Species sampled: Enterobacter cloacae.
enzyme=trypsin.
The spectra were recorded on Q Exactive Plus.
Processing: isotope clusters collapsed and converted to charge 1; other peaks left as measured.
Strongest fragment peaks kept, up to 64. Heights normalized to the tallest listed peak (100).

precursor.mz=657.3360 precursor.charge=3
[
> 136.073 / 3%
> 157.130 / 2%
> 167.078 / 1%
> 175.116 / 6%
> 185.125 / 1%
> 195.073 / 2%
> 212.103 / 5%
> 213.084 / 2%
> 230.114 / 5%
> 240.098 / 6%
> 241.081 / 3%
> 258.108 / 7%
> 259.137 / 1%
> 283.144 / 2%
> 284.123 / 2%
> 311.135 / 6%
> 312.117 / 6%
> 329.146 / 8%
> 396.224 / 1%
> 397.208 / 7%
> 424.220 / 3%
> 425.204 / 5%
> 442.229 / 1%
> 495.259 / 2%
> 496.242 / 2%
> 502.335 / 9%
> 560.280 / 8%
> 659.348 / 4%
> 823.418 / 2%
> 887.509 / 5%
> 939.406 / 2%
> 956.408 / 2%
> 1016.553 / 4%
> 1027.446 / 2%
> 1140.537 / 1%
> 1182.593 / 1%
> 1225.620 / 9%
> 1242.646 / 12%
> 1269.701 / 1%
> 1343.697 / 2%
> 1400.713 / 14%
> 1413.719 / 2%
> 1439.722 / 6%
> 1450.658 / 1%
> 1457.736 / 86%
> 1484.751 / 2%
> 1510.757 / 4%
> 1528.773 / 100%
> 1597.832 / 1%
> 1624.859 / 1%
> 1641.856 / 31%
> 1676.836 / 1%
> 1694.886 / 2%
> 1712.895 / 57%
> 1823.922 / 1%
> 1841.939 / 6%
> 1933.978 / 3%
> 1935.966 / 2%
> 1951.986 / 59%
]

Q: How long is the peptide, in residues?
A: Number of residues: 18.

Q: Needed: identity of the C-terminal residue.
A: Arginine, i.e. R.

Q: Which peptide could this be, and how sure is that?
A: {"QEALAGGTPEENRDILTR": 0.99}

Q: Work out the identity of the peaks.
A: a2 (230.114), b2-H2O (240.098), b2-NH3 (241.081), b2 (258.108), y2-NH3 (259.137), b3-H2O (311.135), b3-NH3 (312.117), b3 (329.146), b4-H2O (424.220), b4-NH3 (425.204), b4 (442.229), b5-H2O (495.259), b5-NH3 (496.242), y4 (502.335), y7 (887.509), y8 (1016.553), y10-NH3 (1225.620), y10 (1242.646), y11 (1343.697), y12 (1400.713), y13-H2O (1439.722), b14-H2O (1450.658), y13 (1457.736), y14-H2O (1510.757), y14 (1528.773), y15 (1641.856), b16-H2O (1676.836), y16-H2O (1694.886), y16 (1712.895), y17-H2O (1823.922), y17 (1841.939)

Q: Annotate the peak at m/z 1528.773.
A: Identity of m/z 1528.773: y14 - the last 14 residues (AGGTPEENRDILTR), charge 1+.

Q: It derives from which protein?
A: Anthranilate phosphoribosyltransferase (trpD, A0A3R8Z0A7), residues 457 to 474.

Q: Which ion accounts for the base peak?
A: m/z 1528.773 is assigned as y14, that is, the last 14 residues (AGGTPEENRDILTR), charge 1+.